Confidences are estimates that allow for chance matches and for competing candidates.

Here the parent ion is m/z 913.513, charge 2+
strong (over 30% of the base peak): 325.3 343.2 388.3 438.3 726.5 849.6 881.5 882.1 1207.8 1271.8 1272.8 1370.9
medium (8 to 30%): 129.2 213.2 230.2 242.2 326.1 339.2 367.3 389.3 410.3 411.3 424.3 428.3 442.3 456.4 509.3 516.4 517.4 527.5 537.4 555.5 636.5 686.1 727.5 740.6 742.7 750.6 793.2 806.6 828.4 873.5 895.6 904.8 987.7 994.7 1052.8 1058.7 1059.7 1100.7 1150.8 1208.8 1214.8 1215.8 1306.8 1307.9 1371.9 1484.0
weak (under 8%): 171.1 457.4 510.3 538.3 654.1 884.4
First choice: LGATIVGGVANM(ox)PIKPGSK
Confidence: secure
Molecular formula: C80H140N22O24S
Matched intensity: 66%
Cleavages seen: 12 of 18
Stretches of unproven order: L1-G2, G8-V9, P13-I14, P16-K19
Marked peaks:
* 129.2 = y1-H2O
* 171.1 = b2
* 242.2 = b3
* 325.3 = b4-H2O
* 343.2 = b4
* 388.3 = y4
* 389.3 = y4 isotope
* 428.3 = a5
* 438.3 = b5-H2O
* 456.4 = b5
* 457.4 = b5 isotope
* 516.4 = y5
* 517.4 = y5 isotope
* 527.5 = a6
* 537.4 = b6-H2O
* 538.3 = b6-H2O isotope
* 555.5 = b6
* 636.5 = y13^2
* 686.1 = y14^2
* 726.5 = y7
* 727.5 = y7 isotope
* 742.7 = y15^2
* 750.6 = b9-H2O
* 793.2 = y16^2
* 873.5 = y8
* 904.8 = p-H2O^2
* 987.7 = y9
* 1058.7 = y10
* 1059.7 = y10 isotope
* 1100.7 = b12
* 1214.8 = y12
* 1215.8 = y12 isotope
* 1271.8 = y13
* 1272.8 = y13 isotope
* 1370.9 = y14
* 1371.9 = y14 isotope
* 1484.0 = y15

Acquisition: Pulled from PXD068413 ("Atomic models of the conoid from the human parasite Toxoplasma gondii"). Species sampled: Toxoplasma gondii. Enzyme: trypsin. Mass spectrometer used: Orbitrap Eclipse. Fragment masses are of low resolution, good to about 0.5 m/z.